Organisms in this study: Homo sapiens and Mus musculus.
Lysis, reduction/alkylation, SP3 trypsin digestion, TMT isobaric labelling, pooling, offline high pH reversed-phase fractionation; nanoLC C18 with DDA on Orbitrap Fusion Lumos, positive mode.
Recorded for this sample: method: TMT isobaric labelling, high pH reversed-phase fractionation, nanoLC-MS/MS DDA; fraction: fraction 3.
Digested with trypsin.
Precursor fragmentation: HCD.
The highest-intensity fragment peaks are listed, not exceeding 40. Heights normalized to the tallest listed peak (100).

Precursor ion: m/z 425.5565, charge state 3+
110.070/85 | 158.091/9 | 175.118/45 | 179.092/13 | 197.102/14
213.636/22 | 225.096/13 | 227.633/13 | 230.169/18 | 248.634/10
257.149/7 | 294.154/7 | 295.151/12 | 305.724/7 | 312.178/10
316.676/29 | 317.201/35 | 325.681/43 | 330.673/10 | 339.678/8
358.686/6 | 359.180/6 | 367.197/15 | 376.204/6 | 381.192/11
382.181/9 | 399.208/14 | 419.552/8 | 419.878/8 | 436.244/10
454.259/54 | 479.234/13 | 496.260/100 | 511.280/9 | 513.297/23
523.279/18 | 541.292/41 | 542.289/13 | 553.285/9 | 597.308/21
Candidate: (tmt)-SHSHTPSHR [99%]
Modified residues: a TMT 6/10/11-plex tag on the N-terminus; Formula: C50[13C]4H84N19[15N]O16; Calculated monoisotopic mass: 1273.6479 Da; Precursor mass error: -0.2 ppm; Matched intensity: 75%; Cleavages seen: 8 of 8; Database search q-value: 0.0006; Protein: Serine/arginine repetitive matrix protein 2 (Srrm2, Q8BTI8); Location: 470-478; Protein's organism: Mus musculus; Neutral mass: 1273.648 Da; Residues the ladder does not order: none
Explained peaks:
110.070  Imm-H
158.091  y1-NH3
175.118  y1
197.102  HS-CO internal
225.096  HS internal
227.633  b2^2+
230.169  intact tag
248.634  y4^2+
295.151  y2-NH3
312.178  y2
317.201  b1
330.673  b4-H2O^2+
339.678  b4^2+
382.181  y3-NH3
399.208  y3
419.552  precursor-H2O^3+
419.878  precursor-NH3^3+
436.244  b2-H2O
454.259  b2
479.234  y4-NH3
496.260  y4
513.297  a3
523.279  b3-H2O
541.292  b3
597.308  y5